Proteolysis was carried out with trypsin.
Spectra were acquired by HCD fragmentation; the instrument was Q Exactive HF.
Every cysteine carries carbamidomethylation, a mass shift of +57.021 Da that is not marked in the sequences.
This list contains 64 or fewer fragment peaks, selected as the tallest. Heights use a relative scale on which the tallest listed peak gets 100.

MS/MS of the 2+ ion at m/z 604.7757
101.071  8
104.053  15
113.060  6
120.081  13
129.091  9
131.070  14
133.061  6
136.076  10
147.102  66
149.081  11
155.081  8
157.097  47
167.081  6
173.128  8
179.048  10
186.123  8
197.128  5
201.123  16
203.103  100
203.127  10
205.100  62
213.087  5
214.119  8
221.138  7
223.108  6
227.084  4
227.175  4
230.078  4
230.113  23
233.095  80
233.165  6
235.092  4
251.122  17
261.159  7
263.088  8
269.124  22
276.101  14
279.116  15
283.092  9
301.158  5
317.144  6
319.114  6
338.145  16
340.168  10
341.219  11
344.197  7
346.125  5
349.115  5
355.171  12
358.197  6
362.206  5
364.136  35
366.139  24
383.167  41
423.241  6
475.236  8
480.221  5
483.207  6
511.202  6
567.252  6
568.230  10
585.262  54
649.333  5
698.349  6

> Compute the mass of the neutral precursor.
Neutral mass: 1207.537 Da; formula: (m/z − 1.00728) × 2.

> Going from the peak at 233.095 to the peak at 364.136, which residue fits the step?
Measured gap 131.041 versus residue mass 131.040: a match to methionine (M).

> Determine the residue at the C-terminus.
S = serine.

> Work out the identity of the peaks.
104.053,imm M
120.081,imm F
155.081,int PG
203.103,y2
205.100,a2
233.095,b2
233.165,int FL-CO
235.092,int MM-CO
251.122,int MF-CO
261.159,int FL
263.088,int MM
269.124,int PGN
279.116,int MF
317.144,y3
346.125,b3-H2O
364.136,b3
383.167,int PGNN
480.221,int PGNNP
483.207,a4
511.202,b4
567.252,y6-H2O
568.230,y6-NH3
585.262,y6
698.349,y7

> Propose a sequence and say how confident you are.
TMMFLPGNNPS (99%)

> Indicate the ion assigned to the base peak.
m/z 203.103 is assigned as y2, that is, the last 2 residues (PS), charge 1+.

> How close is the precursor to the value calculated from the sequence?
The error is +0.2 ppm relative to the theoretical m/z of 604.7756.

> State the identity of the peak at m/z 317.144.
m/z 317.144: y3, the last 3 residues (NPS), charge 1+.